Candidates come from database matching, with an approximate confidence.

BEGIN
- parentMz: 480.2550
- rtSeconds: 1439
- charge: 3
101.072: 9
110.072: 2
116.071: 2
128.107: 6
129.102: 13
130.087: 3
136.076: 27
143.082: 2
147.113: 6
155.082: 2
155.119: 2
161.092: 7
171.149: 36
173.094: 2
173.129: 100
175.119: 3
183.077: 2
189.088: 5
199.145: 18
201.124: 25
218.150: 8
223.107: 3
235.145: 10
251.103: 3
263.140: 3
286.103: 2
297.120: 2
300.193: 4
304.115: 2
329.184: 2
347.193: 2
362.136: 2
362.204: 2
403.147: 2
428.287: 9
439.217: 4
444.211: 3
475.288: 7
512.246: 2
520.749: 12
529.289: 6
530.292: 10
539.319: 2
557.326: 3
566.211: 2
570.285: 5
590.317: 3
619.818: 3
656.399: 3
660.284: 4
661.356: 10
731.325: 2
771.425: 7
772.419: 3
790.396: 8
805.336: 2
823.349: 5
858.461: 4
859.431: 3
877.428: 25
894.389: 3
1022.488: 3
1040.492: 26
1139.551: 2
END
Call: TVVVYSEADKEAK
How sure: 99%
Chemical formula: C63H103N15O23
Calculated mass: 1437.7351 Da
Precursor error: +5.6 ppm
Explained intensity: 76%
Bond coverage: 11 of 12
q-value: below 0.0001
Precursor neutral mass: 1437.743 Da
Order not fixed by the main ion series: T1-V2
Fragment assignments:
* 129.102 = y1-H2O
* 130.087 = y1-NH3
* 136.076 = immonium Y
* 147.113 = y1
* 171.149 = VV-CO internal
* 173.129 = a2
* 199.145 = VV internal
* 201.124 = b2
* 218.150 = y2
* 223.107 = YS-CO internal
* 235.145 = VY-CO internal
* 251.103 = YS internal
* 263.140 = VY internal
* 300.193 = b3
* 329.184 = y3-H2O
* 347.193 = y3
* 403.147 = SEAD internal
* 439.217 = y8^2
* 444.211 = EADK internal
* 475.288 = y4
* 520.749 = y9^2
* 570.285 = y10^2
* 590.317 = y5
* 619.818 = y11^2
* 661.356 = y6
* 790.396 = y7
* 877.428 = y8
* 1022.488 = y9-H2O
* 1040.492 = y9
* 1139.551 = y10

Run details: The sample derives from Burkholderia sp. H5.7(2011). Conditions of this sample: strain: SRS-46; genome: SAMN08567954; material: cells; treatment: untreated (no uranium); dose: 0 µM uranium; time: 1 day; medium: 4 M medium with 0.04% yeast extract. The peptides come from proteins digested with trypsin. Run on Q Exactive.